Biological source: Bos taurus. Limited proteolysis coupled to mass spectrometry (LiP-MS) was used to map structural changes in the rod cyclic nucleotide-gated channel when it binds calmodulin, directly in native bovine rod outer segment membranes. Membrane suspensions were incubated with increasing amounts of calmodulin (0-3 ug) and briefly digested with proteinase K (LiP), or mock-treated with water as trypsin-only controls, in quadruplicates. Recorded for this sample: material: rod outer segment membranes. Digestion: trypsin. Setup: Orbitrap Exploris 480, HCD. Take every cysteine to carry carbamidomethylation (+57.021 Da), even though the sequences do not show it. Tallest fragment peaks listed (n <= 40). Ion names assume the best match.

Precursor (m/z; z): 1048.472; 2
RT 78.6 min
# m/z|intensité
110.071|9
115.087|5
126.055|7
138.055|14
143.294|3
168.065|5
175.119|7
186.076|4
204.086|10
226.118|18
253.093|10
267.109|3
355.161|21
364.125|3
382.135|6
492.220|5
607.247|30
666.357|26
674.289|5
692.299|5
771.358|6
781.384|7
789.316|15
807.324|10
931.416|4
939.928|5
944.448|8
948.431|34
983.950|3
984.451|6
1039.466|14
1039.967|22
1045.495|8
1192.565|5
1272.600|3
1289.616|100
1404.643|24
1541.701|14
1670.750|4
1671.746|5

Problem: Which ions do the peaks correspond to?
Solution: 175.119 = y1 +R, 666.357 = y5, 781.384 = y6 +D, 944.448 = y7 +Y, 1045.495 = y8 +T, 1192.565 = y9 +F, 1289.616 = y10 +P, 1404.643 = y11 +D, 1541.701 = y12 +H, 771.358 = y12^2+, 1670.750 = y13 +E, 948.431 = y15^2+ +PQ, 983.950 = y16^2+ +A, 692.299 = b6, 807.324 = b7 +D, 1272.600 = y10-NH3, 674.289 = b6-H2O, 789.316 = b7-H2O, 1039.466 = parent-H2O^2+, 1039.967 = parent-NH3^2+, 226.118 = internal PQ, 253.093 = internal HD, 267.109 = internal EH, 355.161 = internal PQE, 364.125 = internal EHD-H2O, 382.135 = internal EHD, 492.220 = internal PQEH, 607.247 = internal PQEHD, 110.071 = immonium H, 984.451 = y16^2+ isotope, 1671.746 = y13 isotope

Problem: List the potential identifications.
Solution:
1. EAPQEHDPFTYDYQSLR (confidence 0.99)

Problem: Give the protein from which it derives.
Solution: Phospholemman (FXYD1, Q3SZX0), residues 21 to 37.

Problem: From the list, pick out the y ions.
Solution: y1, y5, y6, y7, y8, y9, y10, y11, y12, y13, y15 and y16.

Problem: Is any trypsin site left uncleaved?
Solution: Missed cleavages: none.

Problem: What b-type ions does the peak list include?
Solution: b6 and b7.